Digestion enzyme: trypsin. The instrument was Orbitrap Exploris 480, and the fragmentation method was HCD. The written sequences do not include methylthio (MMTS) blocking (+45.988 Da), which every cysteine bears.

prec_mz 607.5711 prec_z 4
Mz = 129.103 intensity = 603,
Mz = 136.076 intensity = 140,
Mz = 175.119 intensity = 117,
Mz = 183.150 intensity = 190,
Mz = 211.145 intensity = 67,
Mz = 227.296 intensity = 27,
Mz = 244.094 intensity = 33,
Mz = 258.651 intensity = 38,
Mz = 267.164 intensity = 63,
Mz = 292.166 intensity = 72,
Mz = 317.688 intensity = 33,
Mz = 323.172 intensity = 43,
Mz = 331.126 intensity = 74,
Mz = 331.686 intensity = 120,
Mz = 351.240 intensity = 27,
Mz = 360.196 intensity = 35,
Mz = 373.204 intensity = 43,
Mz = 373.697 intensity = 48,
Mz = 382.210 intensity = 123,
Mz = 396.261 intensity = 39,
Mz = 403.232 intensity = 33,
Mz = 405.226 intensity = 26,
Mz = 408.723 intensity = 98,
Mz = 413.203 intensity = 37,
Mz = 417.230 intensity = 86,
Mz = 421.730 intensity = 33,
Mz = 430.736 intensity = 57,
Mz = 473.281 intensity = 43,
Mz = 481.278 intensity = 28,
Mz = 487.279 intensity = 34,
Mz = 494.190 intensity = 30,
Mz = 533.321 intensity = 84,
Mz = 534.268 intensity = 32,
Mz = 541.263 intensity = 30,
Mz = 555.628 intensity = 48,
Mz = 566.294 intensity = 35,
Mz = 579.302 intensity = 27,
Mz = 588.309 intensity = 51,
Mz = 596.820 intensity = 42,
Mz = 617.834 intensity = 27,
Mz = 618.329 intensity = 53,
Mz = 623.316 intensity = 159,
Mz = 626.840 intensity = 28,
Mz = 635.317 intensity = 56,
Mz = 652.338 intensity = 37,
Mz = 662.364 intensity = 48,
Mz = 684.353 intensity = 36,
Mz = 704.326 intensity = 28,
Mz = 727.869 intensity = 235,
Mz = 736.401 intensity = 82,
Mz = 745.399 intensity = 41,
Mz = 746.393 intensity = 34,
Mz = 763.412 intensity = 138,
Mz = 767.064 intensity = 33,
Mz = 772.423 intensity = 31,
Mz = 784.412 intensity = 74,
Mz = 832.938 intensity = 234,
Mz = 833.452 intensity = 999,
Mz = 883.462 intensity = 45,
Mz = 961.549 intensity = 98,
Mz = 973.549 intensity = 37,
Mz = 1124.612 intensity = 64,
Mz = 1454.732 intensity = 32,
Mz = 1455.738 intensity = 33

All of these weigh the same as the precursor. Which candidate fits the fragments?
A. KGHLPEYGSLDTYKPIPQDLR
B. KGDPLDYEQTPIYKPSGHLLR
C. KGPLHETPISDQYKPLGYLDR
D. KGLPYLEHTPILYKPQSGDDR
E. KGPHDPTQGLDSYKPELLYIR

Candidate C: KGPLHETPISDQYKPLGYLDR. b and y ions that find a matching peak: 8 for A, 2 for B, 31 for C, 6 for D and 3 for E.

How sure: very high
What each peak is:
mz,ion
175.119,y1+
403.232,y3+
566.294,y4+
623.316,y5+
736.401,y6+
833.452,y7+
417.230,y7++
961.549,y8+
481.278,y8++
1124.612,y9+
626.840,y10++
684.353,y11++
1454.732,y12+
727.869,y12++
784.412,y13++
832.938,y14++
555.628,y14+++
883.462,y15++
767.064,y20+++
396.261,b4+
533.321,b5+
267.164,b5++
662.364,b6+
331.686,b6++
763.412,b7+
382.210,b7++
430.736,b8++
973.549,b9+
487.279,b9++
588.309,b11++
652.338,b12++
617.834,y10-H2O++
618.329,y10-NH3++
258.651,b5-NH3++
323.172,b6-NH3++
745.399,b7-H2O+
373.204,b7-H2O++
373.697,b7-NH3++
421.730,b8-H2O++
579.302,b11-H2O++
183.150,internal-PL-CO
211.145,internal-PL
244.094,internal-DQ
292.166,internal-YK
331.126,internal-SDQ
405.226,internal-GPLH
413.203,internal-PISD
494.190,internal-SDQY
541.263,internal-PISDQ
704.326,internal-PISDQY
136.076,imm Y
1455.738,y12+ 13C